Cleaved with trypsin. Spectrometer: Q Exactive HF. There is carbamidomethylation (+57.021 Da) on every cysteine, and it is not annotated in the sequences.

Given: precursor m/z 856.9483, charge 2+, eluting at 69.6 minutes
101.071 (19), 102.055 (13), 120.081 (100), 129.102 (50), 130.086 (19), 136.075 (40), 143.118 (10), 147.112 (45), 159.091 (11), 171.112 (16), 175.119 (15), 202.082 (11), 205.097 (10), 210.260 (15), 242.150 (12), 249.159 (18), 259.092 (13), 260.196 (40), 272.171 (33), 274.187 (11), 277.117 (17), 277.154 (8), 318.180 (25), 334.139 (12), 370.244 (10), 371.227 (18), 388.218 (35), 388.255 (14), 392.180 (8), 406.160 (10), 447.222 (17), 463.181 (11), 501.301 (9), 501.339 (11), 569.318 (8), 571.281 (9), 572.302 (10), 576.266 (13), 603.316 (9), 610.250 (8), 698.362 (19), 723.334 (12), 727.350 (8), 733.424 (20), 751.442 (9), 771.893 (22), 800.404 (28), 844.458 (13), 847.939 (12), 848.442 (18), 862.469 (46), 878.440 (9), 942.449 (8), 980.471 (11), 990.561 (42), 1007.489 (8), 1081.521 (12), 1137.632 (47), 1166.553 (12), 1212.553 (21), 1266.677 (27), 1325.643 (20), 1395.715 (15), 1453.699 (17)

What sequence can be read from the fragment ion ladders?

For precursor m/z 856.9483 and charge 2+: neutral mass 1711.882 Da.

y-ion series, C-terminus onward, starting at 19.018 (water plus a proton):
y1 147.112: +128.094 = K
y2 260.196: +113.084 = L/I
y3 388.255: +128.059 = Q
y4 501.339: +113.084 = L/I
y6 733.424: +232.085 = a gap consistent with M + T
y7 862.469: +129.045 = E
y8 990.561: +128.092 = K
y9 1137.632: +147.071 = F
y10 1266.677: +129.045 = E
y11 1395.715: +129.038 = E
Subtract the last y ion from the whole peptide (MH+): 317.17 = residues not identified by this step

b series read N-terminus first; origin at a proton (1.007):
b2 171.112: +170.105 = a gap consistent with A + V, or G + L/I
b3 318.180: +147.068 = F
b4 447.222: +129.042 = E
b5 576.266: +129.044 = E
b6 723.334: +147.068 = F
b8 980.471: +257.137 = a gap consistent with E + K, or R + T
b9 1081.521: +101.050 = T
b10 1212.553: +131.032 = M
b11 1325.643: +113.090 = L/I
b12 1453.699: +128.056 = Q
Beyond the last b ion, up to the whole peptide (MH+, less water): 241.18 = a gap consistent with K + L/I

Sequence with mass gaps: <170.105>FEEFKETMLQLK. L stands for leucine or isoleucine, which have the same mass.

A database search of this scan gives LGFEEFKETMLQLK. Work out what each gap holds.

170.105 = LG (calculated 170.106)
Whole peptide: calculated 1711.885 Da, measured 1711.882.

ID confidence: confident
Peak labels: [(101.071, "Q immonium"), (102.055, "E immonium"), (120.081, "F immonium"), (129.102, "y1-H2O"), (130.086, "y1-NH3"), (143.118, "a2"), (147.112, "y1"), (171.112, "b2"), (205.097, "internal GF"), (242.150, "internal LQ"), (259.092, "internal EE"), (260.196, "y2"), (277.117, "internal FE"), (318.180, "b3"), (334.139, "internal GFE"), (370.244, "y3-H2O"), (371.227, "y3-NH3"), (388.255, "y3"), (406.160, "internal FEE"), (447.222, "b4"), (463.181, "internal GFEE"), (501.339, "y4"), (569.318, "y9^2"), (576.266, "b5"), (698.362, "y11^2"), (723.334, "b6"), (727.350, "b12^2"), (733.424, "y6"), (771.893, "y12^2"), (800.404, "y13^2"), (844.458, "y7-H2O"), (847.939, "precursor-H2O^2"), (848.442, "precursor-NH3^2"), (862.469, "y7"), (980.471, "b8"), (990.561, "y8"), (1081.521, "b9"), (1137.632, "y9"), (1212.553, "b10"), (1266.677, "y10"), (1325.643, "b11"), (1395.715, "y11"), (1453.699, "b12")]